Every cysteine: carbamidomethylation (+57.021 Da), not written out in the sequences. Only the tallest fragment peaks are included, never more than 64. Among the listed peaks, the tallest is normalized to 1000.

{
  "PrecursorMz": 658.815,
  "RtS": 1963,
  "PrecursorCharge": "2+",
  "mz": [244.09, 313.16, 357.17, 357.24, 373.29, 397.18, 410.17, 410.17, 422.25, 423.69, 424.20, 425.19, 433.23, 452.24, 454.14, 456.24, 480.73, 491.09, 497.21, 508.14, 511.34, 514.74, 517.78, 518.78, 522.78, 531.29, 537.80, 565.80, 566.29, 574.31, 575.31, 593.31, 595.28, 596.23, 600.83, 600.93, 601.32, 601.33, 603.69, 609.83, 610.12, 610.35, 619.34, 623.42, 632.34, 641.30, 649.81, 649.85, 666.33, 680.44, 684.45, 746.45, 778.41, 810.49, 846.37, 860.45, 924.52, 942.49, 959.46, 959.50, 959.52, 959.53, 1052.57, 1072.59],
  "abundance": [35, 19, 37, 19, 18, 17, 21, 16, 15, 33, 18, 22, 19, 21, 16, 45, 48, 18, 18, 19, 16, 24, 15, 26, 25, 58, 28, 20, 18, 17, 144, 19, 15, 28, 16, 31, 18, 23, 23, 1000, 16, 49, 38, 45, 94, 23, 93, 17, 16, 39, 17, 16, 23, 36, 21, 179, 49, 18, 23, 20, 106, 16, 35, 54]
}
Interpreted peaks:
mz,ion
373.29,y3
410.17,b4-H3PO4
423.69,b8-H3PO4²⁺
508.14,b4
517.78,y9-H2O²⁺
575.31,y10²⁺
596.23,b6-H3PO4
609.83,p-H3PO4²⁺
623.42,y5
649.81,p-H2O²⁺
680.44,y6
846.37,b8-H3PO4
924.52,y8
959.46,b9-H3PO4
1052.57,y9
Best match: S[Phospho]PQDEGLHLLK [confident]
PTMs: phosphorylation on S1
Calculated monoisotopic mass: 1315.6173 Da
Intensity explained: 51%
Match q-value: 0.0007
Protein: [F-actin]-monooxygenase MICAL3 (MICAL3, Q7RTP6)
Location: 1371-1381
Protein's organism: Homo sapiens
Neutral mass: 1315.615 Da

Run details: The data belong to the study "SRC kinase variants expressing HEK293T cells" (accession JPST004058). The sample analysed here came from Homo sapiens. Conditions of this sample: strain: HEK293T; material: cell lysate; extract: TiO2 phosphopeptide enrichment. The peptides result from digestion with trypsin.